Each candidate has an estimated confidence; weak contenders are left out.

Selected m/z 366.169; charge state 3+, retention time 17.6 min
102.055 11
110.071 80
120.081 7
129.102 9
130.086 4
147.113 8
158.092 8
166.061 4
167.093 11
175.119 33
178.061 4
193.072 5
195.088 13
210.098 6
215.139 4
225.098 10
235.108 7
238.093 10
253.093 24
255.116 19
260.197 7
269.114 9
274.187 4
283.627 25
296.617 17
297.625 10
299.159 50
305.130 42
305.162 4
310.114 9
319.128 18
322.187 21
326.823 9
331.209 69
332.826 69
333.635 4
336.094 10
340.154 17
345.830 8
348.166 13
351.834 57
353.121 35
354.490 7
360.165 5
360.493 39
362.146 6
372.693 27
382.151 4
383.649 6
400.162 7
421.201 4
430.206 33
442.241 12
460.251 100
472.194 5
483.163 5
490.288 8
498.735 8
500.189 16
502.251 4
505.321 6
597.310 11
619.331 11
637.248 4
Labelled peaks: y1 +R = 175.119; y2 +V = 274.187; y3 +G = 331.209; y4 +E = 460.251; y5 +H = 597.310; y5(2+) = 299.159; y6(2+) +F = 372.693; y7(2+) +D = 430.206; y8(2+) +H = 498.735; y8(3+) = 332.826; b2 +[Carbamyl]-GH = 238.093; b3 +D = 353.121; b4 +F = 500.189; b5 +H = 637.248; b5(2+) = 319.128; b6(2+) +E = 383.649; y1-NH3 = 158.092; y4-H2O = 442.241; y7-H2O(2+) = 421.201; a2 = 210.098; a4 = 472.194; parent-H2O(3+) = 360.165; parent-NH3(3+) = 360.493; int HD-CO = 225.098; int HD = 253.093; int HDF = 400.162; imm E = 102.055; imm H = 110.071; imm F = 120.081
Sequence: [Carbamyl]-GHDFHEGVR
Chance of being right: 0.99
Chemical formula: C46H65N17O15
Matched intensity: 64%
Bonds covered: 8 of 8
From protein: 3-hydroxyisobutyryl-CoA hydrolase, mitochondrial (HIBCH, Q6NVY1)
Protein positions: 339-347
Species: Homo sapiens
Order not shown by the fragments: none

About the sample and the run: Sample organism: Homo sapiens. The sample: clinical group: histologically normal; time: adult; material: kidney; extract: basic reversed-phase peptide fractionation; method: basic reversed-phase fractionation, LTQ Orbitrap Velos; fraction: 06. Enzyme used for proteolysis: trypsin. Which fragmentation method? HCD.